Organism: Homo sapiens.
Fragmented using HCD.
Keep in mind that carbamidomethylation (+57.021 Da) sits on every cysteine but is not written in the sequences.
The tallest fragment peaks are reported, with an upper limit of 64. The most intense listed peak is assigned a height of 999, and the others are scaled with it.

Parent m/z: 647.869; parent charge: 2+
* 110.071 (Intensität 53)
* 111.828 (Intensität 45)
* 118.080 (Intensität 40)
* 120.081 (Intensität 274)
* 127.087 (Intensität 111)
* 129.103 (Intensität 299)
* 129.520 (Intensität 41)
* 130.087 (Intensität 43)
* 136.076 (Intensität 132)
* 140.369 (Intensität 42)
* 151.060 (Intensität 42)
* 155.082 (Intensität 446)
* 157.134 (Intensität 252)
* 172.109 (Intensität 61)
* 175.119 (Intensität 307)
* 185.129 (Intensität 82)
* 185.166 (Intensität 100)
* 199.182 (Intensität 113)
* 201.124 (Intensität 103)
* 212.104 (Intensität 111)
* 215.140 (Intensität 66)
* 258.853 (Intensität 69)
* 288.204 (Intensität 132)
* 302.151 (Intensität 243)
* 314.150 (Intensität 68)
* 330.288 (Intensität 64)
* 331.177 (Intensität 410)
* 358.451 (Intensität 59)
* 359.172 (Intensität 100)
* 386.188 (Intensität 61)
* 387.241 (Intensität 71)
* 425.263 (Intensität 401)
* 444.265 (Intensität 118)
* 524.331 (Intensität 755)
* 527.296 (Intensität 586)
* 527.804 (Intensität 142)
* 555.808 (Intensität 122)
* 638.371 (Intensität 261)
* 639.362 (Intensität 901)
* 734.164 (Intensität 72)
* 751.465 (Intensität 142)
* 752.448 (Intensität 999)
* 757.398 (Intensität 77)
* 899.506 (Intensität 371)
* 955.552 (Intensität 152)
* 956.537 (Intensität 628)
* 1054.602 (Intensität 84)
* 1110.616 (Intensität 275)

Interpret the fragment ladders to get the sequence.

Taking the precursor at m/z 647.869 with its charge of 2+, we get a neutral mass of 1293.723 Da.

Reading the y ions from the C-terminus, with water plus a proton (19.018) as the start:
y1 175.119: +156.101 = R
y2 288.204: +113.085 = L/I
y3 425.263: +137.059 = H
y4 524.331: +99.068 = V
y5 639.362: +115.031 = maybe D
y6 752.448: +113.086 = L/I
y7 899.506: +147.058 = F
y8 956.537: +57.031 = G
y10 1110.616: +154.079 = a gap that could be G + P
From the final y ion to the full peptide (MH+): 184.11 = a gap that could be A + L/I

From these steps alone: {184.11}{154.079}GFL{115.031}VHLR. Each L may be isoleucine.

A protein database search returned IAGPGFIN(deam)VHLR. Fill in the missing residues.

184.11: IA, 184.121 by calculation
154.079: GP, 154.074 by calculation
115.031: N(deam), 115.027 by calculation
Peptide mass: 1293.719 Da (calculated).

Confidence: 99%
Fragment annotation: imm H at 110.071, imm F at 120.081, internal GP-CO at 127.087, internal GP at 155.082, a2 at 157.134, y1 at 175.119, b2 at 185.129, internal GPG at 212.104, y2 at 288.204, internal PGF at 302.151, internal GPGF at 359.172, y3 at 425.263, y4 at 524.331, y9^2+ at 527.296, y10^2+ at 555.808, b7-H2O at 638.371, y5 at 639.362, y6 at 752.448, y7 at 899.506, y8 at 956.537, y10 at 1110.616